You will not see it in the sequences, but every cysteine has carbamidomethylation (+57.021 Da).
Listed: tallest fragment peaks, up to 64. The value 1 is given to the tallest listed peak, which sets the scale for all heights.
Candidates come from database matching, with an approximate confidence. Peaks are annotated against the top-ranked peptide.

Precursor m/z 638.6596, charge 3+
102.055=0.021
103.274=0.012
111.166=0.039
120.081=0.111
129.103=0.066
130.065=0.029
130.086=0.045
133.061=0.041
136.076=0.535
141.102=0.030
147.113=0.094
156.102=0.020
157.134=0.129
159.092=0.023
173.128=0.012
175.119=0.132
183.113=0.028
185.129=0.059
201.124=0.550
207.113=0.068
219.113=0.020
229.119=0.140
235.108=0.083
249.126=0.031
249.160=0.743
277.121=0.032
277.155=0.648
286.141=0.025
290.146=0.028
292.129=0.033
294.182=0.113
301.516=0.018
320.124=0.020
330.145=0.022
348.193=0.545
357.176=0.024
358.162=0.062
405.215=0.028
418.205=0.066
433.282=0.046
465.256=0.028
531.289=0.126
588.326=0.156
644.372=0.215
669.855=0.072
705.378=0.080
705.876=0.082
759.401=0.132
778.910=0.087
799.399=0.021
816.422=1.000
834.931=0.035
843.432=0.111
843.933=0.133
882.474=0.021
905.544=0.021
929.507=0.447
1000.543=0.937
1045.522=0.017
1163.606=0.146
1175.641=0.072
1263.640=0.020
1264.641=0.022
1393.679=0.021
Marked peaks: 102.055 -> imm(E), 120.081 -> imm(F), 129.103 -> y1-H2O, 130.086 -> y1-NH3, 136.076 -> imm(Y), 147.113 -> y1, 201.124 -> a2, 229.119 -> b2, 277.155 -> y2-NH3, 294.182 -> y2, 348.193 -> SIF internal, 358.162 -> b3, 531.289 -> y9-NH3++, 588.326 -> y10++, 669.855 -> y11++, 705.378 -> y12++, 705.876 -> y12++ iso1, 778.910 -> y13++, 843.432 -> y14++, 843.933 -> y14++ iso1, 1175.641 -> y10
Putative peptide: DIEFAYPTRPETSIFK
Reliability: probable, 90%
Lower-ranked matches: none in contention
Mods: none; Molecular formula: C89H132N20O27; Theoretical neutral mass: 1912.9571 Da; Precursor error: -0.1 ppm; Intensity explained: 44%; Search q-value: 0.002; From protein: ATP-binding cassette sub-family B member 10, mitochondrial (ABCB10, A0A8V0XY06); Species: Gallus gallus; Order taken from the database: D1-I2, P7-I14

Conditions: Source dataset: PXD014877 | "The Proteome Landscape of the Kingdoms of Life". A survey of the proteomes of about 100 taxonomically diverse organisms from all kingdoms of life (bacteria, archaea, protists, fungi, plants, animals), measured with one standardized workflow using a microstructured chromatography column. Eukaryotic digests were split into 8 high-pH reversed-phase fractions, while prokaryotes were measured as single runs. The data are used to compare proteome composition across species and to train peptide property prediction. Experimental condition: organism: Gallus gallus; fraction: high-pH fraction 7. Protein digestion was performed with trypsin. Setup: Q Exactive, HCD.